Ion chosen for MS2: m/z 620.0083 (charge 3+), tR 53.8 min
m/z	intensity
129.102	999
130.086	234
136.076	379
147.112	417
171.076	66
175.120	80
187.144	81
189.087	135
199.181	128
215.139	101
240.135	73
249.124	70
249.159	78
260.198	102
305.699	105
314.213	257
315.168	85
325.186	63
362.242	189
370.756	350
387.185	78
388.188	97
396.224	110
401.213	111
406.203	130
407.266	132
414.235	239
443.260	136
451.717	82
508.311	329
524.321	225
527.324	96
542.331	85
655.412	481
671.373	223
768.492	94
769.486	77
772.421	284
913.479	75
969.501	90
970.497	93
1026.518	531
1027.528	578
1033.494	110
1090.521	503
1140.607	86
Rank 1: KADKVLIGGGM(ox)TYTFLK
Confidence: confident
Mods: oxidation on M11
Formula: C85H140N20O24S
Bond coverage: 12 of 16
Protein's organism: Streptococcus mutans
Neutral mass: 1857.003 Da
Order not fixed by the main ion series: K1-D3, G9-M11
Peak identities:
y1: 147.112
y2: 260.198
y3: 407.266
y4: 508.311
y5: 671.373
y6: 772.421
y9: 1033.494
y10: 1090.521
b3: 315.168
b4: 443.260
b5: 542.331
b6: 655.412
b7: 768.492
y1-H2O: 129.102
y1-NH3: 130.086
y7-NH3++: 451.717
y9-CH4SO: 969.501
y10-CH4SO: 1026.518
b5-H2O: 524.321
internal-TF: 249.124
internal-ADKV: 414.235
Y immonium: 136.076
y9-CH4SO 13C: 970.497
y10-CH4SO 13C: 1027.528

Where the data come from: The sample is from Streptococcus mutans serotype C. Conditions of this sample: material: cytoplasmic membrane; medium: Terleckyj defined medium; genotype: srtA deletion. The peptides result from digestion with trypsin. MS used: Q Exactive HF.